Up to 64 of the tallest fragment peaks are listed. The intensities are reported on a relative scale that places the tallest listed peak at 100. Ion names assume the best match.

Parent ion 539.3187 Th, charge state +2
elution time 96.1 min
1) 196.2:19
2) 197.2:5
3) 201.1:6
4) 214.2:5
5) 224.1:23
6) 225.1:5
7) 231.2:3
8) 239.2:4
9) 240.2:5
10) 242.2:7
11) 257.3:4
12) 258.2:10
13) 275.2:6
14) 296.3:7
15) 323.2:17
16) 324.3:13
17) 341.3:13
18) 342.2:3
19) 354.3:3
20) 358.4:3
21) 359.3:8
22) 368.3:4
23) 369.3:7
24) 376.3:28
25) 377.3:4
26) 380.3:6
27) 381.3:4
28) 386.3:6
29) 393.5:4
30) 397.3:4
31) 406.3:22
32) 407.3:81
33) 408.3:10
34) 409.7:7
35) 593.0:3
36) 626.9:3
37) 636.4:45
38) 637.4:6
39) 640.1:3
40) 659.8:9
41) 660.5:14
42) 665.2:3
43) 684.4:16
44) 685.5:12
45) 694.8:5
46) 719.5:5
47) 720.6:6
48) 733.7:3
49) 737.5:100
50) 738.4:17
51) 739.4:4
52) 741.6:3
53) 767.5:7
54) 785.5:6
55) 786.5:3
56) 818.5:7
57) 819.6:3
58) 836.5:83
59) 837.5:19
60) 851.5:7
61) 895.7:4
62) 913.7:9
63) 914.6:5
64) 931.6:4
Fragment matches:
275.2  y2
376.3  y3
636.4  y5
737.5  y6
836.5  y7
242.2  b2
341.3  b3
257.3  y2-H2O
258.2  y2-NH3
359.3  y3-NH3
719.5  y6-H2O
818.5  y7-H2O
224.1  b2-H2O
323.2  b3-H2O
684.4  b6-H2O
785.5  b7-H2O
214.2  a2
377.3  y3 isotope
637.4  y5 isotope
738.4  y6 isotope
819.6  y7-H2O isotope
837.5  y7 isotope
Interpretation: QLVTIFTQK (prob. 0.99)
Elemental formula: C50H84N12O14 | Calculated mass: 1076.6230 Da | Matched intensity: 56% | Backbone bonds with an ion: 5 of 8 | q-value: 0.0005 | Neutral mass: 1076.623 Da | Residues the ladder does not order: Q1-L2, I5-F6, Q8-K9

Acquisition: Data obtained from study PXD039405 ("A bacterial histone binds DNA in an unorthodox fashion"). Recorded for this sample: organism: Bdellovibrio bacteriovorus; material: cells; extract: sucrose gradient top fraction (soluble cytosolic proteins); method: LTQ Orbitrap Velos, CID, 120 min stepped gradient. Peptides were produced with trypsin as the protease. Fragmentation was carried out by CID. Low-resolution MS/MS; allow 0.5 m/z on fragment masses.